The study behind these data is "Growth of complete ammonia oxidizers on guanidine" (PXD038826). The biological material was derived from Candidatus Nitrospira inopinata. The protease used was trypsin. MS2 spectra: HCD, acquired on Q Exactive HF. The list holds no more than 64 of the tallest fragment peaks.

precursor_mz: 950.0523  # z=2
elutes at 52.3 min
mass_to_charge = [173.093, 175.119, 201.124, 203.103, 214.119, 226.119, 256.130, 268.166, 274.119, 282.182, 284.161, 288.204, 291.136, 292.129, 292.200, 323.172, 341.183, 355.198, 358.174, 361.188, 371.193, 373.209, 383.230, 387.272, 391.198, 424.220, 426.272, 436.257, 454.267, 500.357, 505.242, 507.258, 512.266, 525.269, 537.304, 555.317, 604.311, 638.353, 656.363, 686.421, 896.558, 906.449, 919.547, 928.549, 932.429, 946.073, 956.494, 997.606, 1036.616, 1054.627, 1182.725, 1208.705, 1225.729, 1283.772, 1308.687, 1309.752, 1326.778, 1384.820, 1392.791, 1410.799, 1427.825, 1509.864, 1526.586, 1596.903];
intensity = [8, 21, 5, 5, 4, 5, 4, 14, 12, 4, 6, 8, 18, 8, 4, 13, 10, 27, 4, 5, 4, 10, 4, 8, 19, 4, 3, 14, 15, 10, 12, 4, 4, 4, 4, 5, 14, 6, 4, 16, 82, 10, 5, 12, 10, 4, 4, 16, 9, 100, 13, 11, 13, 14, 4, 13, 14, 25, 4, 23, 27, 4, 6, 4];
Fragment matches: 175.12 -> y1 | 288.20 -> y2 | 387.27 -> y3 | 500.36 -> y4 | 686.42 -> y6 | 896.56 -> y8 | 997.61 -> y9 | 1054.63 -> y10 | 1225.73 -> y11 | 1326.78 -> y12 | 1427.83 -> y13 | 173.09 -> b2 | 373.21 -> b4 | 1036.62 -> y10-H2O | 1208.71 -> y11-NH3 | 1309.75 -> y12-NH3 | 1410.80 -> y13-NH3 | 1509.86 -> y14-NH3 | 1596.90 -> y15-NH3 | 268.17 -> b3-H2O | 355.20 -> b4-H2O | 454.27 -> b5-H2O | 555.32 -> b6-H2O | 656.36 -> b7-H2O | 201.12 -> internal-IS | 203.10 -> internal-TT | 256.13 -> internal-GTP
Top hit: ATISVTTK(+43.01)GTPIGEIVLR
Certainty: 90%
Molecular formula: C83H147N23O27
Theoretical neutral mass: 1898.0837 Da
Backbone bonds with an ion: 13 of 17
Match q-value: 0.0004
Source protein: Peptidyl-prolyl cis-trans isomerase (ppiB, A0A0S4KTT3)
Position in protein: 10-27
Precursor neutral mass: 1898.090 Da
Residues the ladder does not order: A1-T2, I3-S4, P11-I12, G13-E14